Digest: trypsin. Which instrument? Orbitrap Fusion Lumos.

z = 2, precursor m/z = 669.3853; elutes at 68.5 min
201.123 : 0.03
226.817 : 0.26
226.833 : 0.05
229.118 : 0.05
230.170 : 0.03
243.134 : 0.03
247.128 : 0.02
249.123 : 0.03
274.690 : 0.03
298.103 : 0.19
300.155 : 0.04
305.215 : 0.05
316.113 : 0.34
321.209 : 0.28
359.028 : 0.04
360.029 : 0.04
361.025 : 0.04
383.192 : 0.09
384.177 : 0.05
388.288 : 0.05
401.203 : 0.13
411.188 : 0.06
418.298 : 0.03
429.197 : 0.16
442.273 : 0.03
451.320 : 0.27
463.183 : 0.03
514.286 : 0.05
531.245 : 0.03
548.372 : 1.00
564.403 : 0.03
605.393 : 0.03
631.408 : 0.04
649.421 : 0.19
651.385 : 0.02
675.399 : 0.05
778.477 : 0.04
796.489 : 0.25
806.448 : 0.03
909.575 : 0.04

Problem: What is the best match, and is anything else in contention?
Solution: EADLIFTPK[+304.2071] 0.99

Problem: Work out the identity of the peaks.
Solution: 201.123 is int DL-CO, 229.118 is int DL, 249.123 is int FT, 298.103 is b3-H2O, 300.155 is int ADL, 305.215 is cleaved tag, 316.113 is b3, 401.203 is a4, 411.188 is b4-H2O, 429.197 is b4, 451.320 is y1, 548.372 is y2, 631.408 is y3-H2O, 649.421 is y3, 778.477 is y4-H2O, 796.489 is y4, 909.575 is y5

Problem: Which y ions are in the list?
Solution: y1, y2, y3, y4 and y5.

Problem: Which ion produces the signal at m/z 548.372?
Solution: The signal at m/z 548.372 corresponds to y2, namely the last 2 residues (PK), charge 1+.

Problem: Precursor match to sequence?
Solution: The theoretical value, m/z 669.3854, yields a relative error of -0.2 ppm.